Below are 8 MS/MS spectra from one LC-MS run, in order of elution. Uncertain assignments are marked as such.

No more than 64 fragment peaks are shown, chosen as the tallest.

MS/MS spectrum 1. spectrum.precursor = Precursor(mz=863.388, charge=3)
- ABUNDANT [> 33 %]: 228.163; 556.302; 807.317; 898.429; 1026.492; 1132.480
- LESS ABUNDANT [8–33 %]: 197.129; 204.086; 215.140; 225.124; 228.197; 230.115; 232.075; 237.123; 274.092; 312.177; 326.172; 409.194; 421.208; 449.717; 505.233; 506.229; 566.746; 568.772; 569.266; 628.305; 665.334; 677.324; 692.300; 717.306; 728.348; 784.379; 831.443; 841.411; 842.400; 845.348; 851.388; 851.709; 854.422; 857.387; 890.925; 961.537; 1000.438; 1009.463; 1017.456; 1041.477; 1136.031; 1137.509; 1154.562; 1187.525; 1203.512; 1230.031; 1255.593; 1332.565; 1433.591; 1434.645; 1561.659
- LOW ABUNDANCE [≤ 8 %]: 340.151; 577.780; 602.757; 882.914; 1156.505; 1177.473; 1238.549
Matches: {"KFDDGEDPLDAETQQGGGGNPFHR via the M+1 peak": "very high"}
Annotated peaks: 230.115 internal TQ, 312.177 y2, 326.172 internal DPL, 421.208 y8++, 449.717 y9++, 505.233 y10-NH3++, 506.229 b4, 556.302 y4, 566.746 b10++, 569.266 y11-NH3++, 577.780 y11++, 628.305 y12++, 692.300 b6, 717.306 b13++, 728.348 y14++, 784.379 y7, 807.317 b7, 841.411 y8, 842.400 y16++, 857.387 p-NH3+++, 890.925 y17++, 898.429 y9, 1000.438 b9-NH3, 1009.463 y10-NH3, 1017.456 b9, 1026.492 y10, 1041.477 y20++, 1132.480 b10, 1137.509 y11-NH3, 1154.562 y11, 1156.505 y22++, 1203.512 b11, 1230.031 y23++, 1238.549 y12-NH3, 1255.593 y12, 1332.565 b12, 1433.591 b13, 1561.659 b14

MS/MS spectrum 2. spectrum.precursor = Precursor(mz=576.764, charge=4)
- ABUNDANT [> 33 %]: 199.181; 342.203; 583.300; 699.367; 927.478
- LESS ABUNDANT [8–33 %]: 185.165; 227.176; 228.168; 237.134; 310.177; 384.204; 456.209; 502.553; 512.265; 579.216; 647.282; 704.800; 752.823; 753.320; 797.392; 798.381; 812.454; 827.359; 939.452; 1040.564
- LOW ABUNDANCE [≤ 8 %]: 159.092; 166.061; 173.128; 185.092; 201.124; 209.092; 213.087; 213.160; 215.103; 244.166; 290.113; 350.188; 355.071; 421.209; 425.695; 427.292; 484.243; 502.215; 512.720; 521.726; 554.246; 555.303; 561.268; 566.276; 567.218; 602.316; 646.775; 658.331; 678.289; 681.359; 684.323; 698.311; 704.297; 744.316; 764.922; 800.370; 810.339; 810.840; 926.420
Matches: {"VHFQAVDPDGDGHVSWDEYK via the M+3 peak": "very high"}
Annotated peaks: 159.092 W immonium, 237.134 b2, 310.177 y2, 384.204 b3, 421.209 y3-H2O, 502.215 y13+++, 502.553 y13+++ 13C, 512.265 b4, 554.246 y4, 555.303 a5, 566.276 b5-NH3, 579.216 internal PDGDGH, 583.300 b5, 646.775 y11++, 647.282 y11++ 13C, 704.297 y12++, 704.800 y12++ 13C, 744.316 y13-NH3++, 752.823 y13++, 753.320 y13++ 13C, 797.392 b7, 810.339 y14++, 810.840 y14++ 13C, 827.359 y6, 926.420 y7

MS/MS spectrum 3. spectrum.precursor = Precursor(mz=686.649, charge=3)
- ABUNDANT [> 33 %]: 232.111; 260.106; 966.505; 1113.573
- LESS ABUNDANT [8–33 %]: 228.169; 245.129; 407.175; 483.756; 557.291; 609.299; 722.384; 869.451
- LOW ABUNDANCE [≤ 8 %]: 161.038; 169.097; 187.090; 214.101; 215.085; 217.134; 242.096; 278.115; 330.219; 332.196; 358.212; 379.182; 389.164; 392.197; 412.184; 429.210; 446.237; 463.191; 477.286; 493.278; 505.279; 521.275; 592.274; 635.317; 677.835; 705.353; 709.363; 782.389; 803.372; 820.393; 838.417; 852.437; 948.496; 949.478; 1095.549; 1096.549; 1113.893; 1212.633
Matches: {"MIQ(+0.98)M(+15.99)AGEIADGMAYLNANK": "low", "MIQMAGEIADGM(+15.99)AYLNANK via the M+1 peak": "very low"}
Annotated peaks, taking the likeliest candidate: 217.134 a2, 245.129 b2, 332.196 y3, 429.210 y4-NH3, 446.237 y4, 705.353 y13++, 722.384 y6

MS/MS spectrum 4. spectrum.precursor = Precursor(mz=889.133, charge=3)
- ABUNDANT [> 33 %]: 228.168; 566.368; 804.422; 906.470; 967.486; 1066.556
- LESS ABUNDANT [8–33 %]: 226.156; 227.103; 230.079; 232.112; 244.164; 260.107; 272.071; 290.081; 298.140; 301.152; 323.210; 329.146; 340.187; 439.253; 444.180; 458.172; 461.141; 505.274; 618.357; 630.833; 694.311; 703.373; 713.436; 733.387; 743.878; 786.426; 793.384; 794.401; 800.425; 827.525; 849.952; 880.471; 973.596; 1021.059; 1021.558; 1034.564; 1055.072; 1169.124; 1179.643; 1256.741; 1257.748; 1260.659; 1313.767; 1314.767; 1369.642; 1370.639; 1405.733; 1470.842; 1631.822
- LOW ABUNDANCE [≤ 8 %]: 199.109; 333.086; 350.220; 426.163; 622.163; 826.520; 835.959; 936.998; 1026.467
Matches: {"(+27.99)-SNVDLHVLKPEPELVYADLGSSVR": "moderate", "S(+27.99)NVDLHVLKPEPELVYADLGSSVR": "very low"}
Localization is not certain.
Annotated peaks, taking the likeliest candidate: 199.109 internal PE-CO, 226.156 internal KP, 227.103 internal PE, 230.079 b2, 301.152 a3, 329.146 b3, 340.187 internal PEL, 350.220 internal LHV, 426.163 b4-H2O, 439.253 internal PELV, 505.274 y5, 618.357 y6, 630.833 b11++, 694.311 b6, 703.373 y13++, 733.387 y7, 743.878 b13++, 793.384 b7, 800.425 b14++, 804.422 y8, 849.952 b15++, 880.471 y16++, 906.470 b8, 936.998 y17++, 967.486 y9, 1034.564 b9, 1055.072 y19++, 1066.556 y10, 1169.124 y21++, 1179.643 y11, 1260.659 b11, 1405.733 y13, 1631.822 y15

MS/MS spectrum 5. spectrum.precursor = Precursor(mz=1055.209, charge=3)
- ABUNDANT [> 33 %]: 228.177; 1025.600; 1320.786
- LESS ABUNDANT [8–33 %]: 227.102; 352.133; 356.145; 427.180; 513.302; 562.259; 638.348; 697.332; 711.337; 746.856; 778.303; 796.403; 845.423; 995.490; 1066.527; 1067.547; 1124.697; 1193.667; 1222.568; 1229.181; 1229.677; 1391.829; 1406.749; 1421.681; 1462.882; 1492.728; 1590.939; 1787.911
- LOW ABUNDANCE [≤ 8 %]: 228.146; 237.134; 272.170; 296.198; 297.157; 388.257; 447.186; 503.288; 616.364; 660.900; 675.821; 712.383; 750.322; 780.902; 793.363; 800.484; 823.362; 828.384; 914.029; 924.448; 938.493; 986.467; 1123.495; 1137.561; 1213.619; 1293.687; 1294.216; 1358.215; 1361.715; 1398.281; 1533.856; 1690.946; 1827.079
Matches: {"MGYPEEAPYDAIHVGAAAPVVPQALLDQLK": "very high"}
Annotated peaks: 227.102 internal PE, 237.134 internal HV, 296.198 internal PVV, 297.157 internal PQA, 352.133 b3, 356.145 internal PEE, 388.257 y3, 427.180 internal PEEA, 447.186 internal GYPE, 503.288 y4, 513.302 y9++, 616.364 y5, 638.348 internal PQALLD, 660.900 y12++, 697.332 internal PYDAIH, 778.303 b7, 800.484 y7, 914.029 y18++, 1025.600 y9, 1193.667 y23++, 1229.181 y24++, 1229.677 y24++ 13C, 1293.687 y25++, 1320.786 y12, 1358.215 y26++, 1391.829 y13, 1406.749 y27++, 1462.882 y14, 1590.939 y16, 1827.079 y18

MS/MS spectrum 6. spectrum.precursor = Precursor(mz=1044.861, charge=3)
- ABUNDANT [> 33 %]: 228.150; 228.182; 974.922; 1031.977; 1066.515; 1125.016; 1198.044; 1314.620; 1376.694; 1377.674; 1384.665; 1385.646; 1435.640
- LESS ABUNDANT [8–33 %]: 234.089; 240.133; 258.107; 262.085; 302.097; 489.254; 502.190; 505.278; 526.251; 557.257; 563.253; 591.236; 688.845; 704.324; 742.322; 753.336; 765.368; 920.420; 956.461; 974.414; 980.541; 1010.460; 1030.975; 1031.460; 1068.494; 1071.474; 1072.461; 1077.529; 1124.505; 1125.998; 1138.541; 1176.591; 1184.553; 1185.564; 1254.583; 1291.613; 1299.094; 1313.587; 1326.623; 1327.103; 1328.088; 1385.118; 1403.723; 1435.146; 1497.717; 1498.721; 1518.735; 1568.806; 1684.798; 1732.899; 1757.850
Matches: {"GSLPAGEHNFPFQFLLPAAAPTSFEGPFGK via the M+1 peak": "low"}
Annotated peaks: 240.133 b3-H2O, 505.278 y5, 688.845 y14++, 765.368 b14++, 1010.460 b10, 1066.515 y10, 1254.583 b12, 1376.694 y14, 1732.899 y17-NH3

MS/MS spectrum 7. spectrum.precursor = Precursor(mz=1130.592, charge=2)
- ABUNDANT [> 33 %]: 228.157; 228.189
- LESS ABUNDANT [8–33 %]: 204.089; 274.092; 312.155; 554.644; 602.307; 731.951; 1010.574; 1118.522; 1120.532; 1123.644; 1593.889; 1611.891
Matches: {"LSEFGNPDYIIIYLVNFNK via the M+1 peak": "low"}
Annotated peaks: 312.155 b3-H2O, 1010.574 y8, 1118.522 b10-H2O, 1123.644 y9, 1593.889 y13-H2O, 1611.891 y13

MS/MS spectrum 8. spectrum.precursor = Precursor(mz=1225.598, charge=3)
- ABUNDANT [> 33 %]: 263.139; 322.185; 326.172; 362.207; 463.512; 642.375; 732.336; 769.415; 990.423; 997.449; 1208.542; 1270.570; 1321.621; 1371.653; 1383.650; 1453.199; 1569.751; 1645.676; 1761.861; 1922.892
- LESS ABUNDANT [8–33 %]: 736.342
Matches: {"YVVLFFYPLDFTFVC(+57.02)PTEIIAFSEHAEDFR via the M+2 peak": "high"}
Annotated peaks: 263.139 b2, 322.185 y2, 326.172 internal PLD, 362.207 b3, 769.415 b6, 990.423 y8, 1208.542 y10, 1321.621 y11, 1761.861 y15

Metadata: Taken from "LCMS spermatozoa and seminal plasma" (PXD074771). Sample origin: Equus caballus. Conditions of this sample: material: seminal plasma. For digestion, trypsin was used. Instrument: Q Exactive HF, HCD.